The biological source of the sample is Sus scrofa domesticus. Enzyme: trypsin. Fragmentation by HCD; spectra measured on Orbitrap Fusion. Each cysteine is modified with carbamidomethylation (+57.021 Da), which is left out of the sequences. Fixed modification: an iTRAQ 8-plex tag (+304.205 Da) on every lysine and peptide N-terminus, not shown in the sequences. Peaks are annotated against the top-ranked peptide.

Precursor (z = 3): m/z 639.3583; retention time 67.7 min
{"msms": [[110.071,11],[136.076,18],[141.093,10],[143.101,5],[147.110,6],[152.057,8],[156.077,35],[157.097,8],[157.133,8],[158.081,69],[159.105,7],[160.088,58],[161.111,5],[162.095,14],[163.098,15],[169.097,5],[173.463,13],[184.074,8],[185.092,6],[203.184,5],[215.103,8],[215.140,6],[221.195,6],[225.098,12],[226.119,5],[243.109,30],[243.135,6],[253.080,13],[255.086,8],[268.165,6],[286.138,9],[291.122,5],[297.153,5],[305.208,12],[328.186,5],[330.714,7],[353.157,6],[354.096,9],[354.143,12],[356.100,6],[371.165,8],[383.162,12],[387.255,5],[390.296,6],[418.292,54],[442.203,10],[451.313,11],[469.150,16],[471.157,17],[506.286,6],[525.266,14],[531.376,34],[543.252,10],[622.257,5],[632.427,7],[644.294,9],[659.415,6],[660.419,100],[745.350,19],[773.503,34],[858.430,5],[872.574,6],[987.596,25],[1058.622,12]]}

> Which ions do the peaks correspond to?
110.071  imm(H)
156.077  y1
215.103  internal VD
215.140  internal IT
225.098  y2-H2O
243.109  y2
286.138  internal VDA
328.186  internal IVD
353.157  y3-H2O
354.143  y3-NH3
371.165  y3
390.296  a1
418.292  b1
442.203  y4
531.376  b2
543.252  y5
632.427  a3
644.294  y6
660.419  b3
745.350  y7
773.503  b4
858.430  y8
872.574  b5
987.596  b6
1058.622  b7

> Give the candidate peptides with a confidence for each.
IIEIVDAITTTAQSH
Probability: 99%
Not ruled out: none close

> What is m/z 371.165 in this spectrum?
The signal at m/z 371.165 is annotated y3: the last 3 residues (QSH), charge 1+.

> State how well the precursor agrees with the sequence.
theoretical_mz=639.3596; error=-2.0 ppm.